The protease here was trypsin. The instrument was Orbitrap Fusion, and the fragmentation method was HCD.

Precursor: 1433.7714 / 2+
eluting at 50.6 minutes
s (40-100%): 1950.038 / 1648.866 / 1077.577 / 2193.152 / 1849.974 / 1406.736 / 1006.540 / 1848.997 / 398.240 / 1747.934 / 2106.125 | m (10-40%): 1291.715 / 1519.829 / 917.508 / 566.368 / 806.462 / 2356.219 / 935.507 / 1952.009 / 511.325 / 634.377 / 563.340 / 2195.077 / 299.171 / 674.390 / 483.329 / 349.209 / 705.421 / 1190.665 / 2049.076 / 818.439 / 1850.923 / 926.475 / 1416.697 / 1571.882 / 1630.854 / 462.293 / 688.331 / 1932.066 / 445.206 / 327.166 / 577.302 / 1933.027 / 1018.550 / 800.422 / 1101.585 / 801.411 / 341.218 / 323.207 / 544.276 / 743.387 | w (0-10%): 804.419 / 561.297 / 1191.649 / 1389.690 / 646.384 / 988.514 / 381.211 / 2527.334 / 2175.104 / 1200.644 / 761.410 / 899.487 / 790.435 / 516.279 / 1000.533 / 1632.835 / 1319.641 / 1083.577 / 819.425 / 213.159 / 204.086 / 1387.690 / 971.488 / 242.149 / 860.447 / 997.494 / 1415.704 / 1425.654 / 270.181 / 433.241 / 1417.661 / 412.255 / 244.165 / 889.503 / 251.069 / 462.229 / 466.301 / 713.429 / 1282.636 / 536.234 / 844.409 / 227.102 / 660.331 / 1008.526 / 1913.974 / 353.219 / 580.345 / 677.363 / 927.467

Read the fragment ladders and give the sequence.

Charge 2+ and m/z 1433.7714 put the neutral mass of the precursor at 2865.528 Da.

y series, C-terminal residue first, counted from water plus a proton (19.018):
y 349.209: +330.191 = residues left unassigned
y 462.293: +113.084 = L/I
y 563.340: +101.047 = T
y 634.377: +71.037 = A
y 705.421: +71.044 = A
y 806.462: +101.041 = T
y 935.507: +129.045 = E
y 1006.540: +71.033 = A
y 1077.577: +71.037 = A
y 1190.665: +113.088 = L/I
y 1291.715: +101.050 = T
y 1406.736: +115.021 = D
y 1519.829: +113.093 = L/I
y 1648.866: +129.037 = E
y 1747.934: +99.068 = V
y 1848.997: +101.063 = T
y 1950.038: +101.041 = T
y 2106.125: +156.087 = a gap that could be R, or G + V
y 2193.152: +87.027 = S
y 2356.219: +163.067 = Y
From the last y ion to the whole peptide (MH+): 510.32 = residues left unassigned

b ions, from the N-terminus, starting at a proton (1.007):
b2 213.159: +212.152 = a gap that could be L/I + V
b3 341.218: +128.059 = Q
b4 398.240: +57.022 = G
b5 511.325: +113.085 = L/I
b6 674.390: +163.065 = Y
b7 761.410: +87.020 = S
b8 818.439: +57.029 = G
b9 917.508: +99.069 = V
b10 1018.550: +101.042 = T

From these steps alone: <gap 212.152>QGLYSGVTTVELDTLAAETAATL<gap 330.191>. I and L are not distinguished.

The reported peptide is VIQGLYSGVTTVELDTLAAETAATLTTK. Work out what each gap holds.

212.152 Da is VI, whose residues add up to 212.152.
330.191 Da is TTK, whose residues add up to 330.190.
Its calculated mass is 2865.522 Da, and the precursor gives 2865.528.

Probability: 99%
Annotation:
| m/z | ion |
|---|---|
| 1950.038 | y19+ |
| 1648.866 | y16+ |
| 1077.577 | y11+ |
| 2193.152 | y22+ |
| 1406.736 | y14+ |
| 1006.540 | y10+ |
| 1848.997 | y18+ |
| 398.240 | b4+ |
| 1747.934 | y17+ |
| 2106.125 | y21+ |
| 1291.715 | y13+ |
| 1519.829 | y15+ |
| 917.508 | b9+ |
| 806.462 | y8+ |
| 2356.219 | y23+ |
| 935.507 | y9+ |
| 511.325 | b5+ |
| 634.377 | y6+ |
| 563.340 | y5+ |
| 299.171 | int. IQG |
| 674.390 | b6+ |
| 483.329 | a5+ |
| 349.209 | y3+ |
| 705.421 | y7+ |
| 1190.665 | y12+ |
| 2049.076 | y20+ |
| 818.439 | b8+ |
| 1630.854 | y16-H2O+ |
| 462.293 | y4+ |
| 1933.027 | y19-NH3+ |
| 1018.550 | b10+ |
| 800.422 | b8-H2O+ |
| 1101.585 | b11-H2O+ |
| 801.411 | b8-NH3+ |
| 341.218 | b3+ |
| 323.207 | b3-H2O+ |
| 381.211 | b4-NH3+ |
| 761.410 | b7+ |
| 899.487 | b9-H2O+ |
| 1000.533 | b10-H2O+ |
| 213.159 | b2+ |
| 242.149 | int. IQ |
| 412.255 | int. IQGL |